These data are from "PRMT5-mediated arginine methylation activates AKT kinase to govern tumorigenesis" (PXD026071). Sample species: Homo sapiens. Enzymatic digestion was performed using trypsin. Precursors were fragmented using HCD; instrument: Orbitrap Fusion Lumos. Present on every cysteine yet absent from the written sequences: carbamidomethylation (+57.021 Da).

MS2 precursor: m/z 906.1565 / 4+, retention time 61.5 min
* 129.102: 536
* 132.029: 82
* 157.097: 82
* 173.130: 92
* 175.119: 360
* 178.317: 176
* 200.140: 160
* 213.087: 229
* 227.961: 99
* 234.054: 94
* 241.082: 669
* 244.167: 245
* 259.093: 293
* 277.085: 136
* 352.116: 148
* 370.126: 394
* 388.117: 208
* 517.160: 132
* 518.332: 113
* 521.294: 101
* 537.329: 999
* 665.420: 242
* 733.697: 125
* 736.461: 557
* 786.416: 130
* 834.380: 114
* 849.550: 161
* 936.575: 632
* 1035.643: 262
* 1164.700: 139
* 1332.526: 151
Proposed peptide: (-17.03)-QEEEEM(+15.99)DFRSGSPSDNSGAEEM(+15.99)EVSLAKPKHR
Certainty: 0.90
Not ruled out: none
Chemical formula: C147H229N43O60S2
Calculated monoisotopic mass: 3620.5631 Da
Precursor error: +9.3 ppm
Bond coverage: 10 of 31
Protein match: RAC-alpha serine/threonine-protein kinase (AKT1, P31749)
Stretches of unproven order: Q1-E2, E4-M22, P29-H31
Marked peaks: 537.329 [y4] | 241.082 [b2] | 936.575 [y8] | 736.461 [y6] | 370.126 [b3] | 175.119 [y1] | 259.093 [int. EE] | 1035.643 [y9] | 665.420 [y5] | 213.087 [a2] | 849.550 [y7] | 200.140 [int. AK] | 352.116 [b3-H2O] | 1164.700 [y10] | 277.085 [int. EM(+15.99)] | 518.332 [y9^2]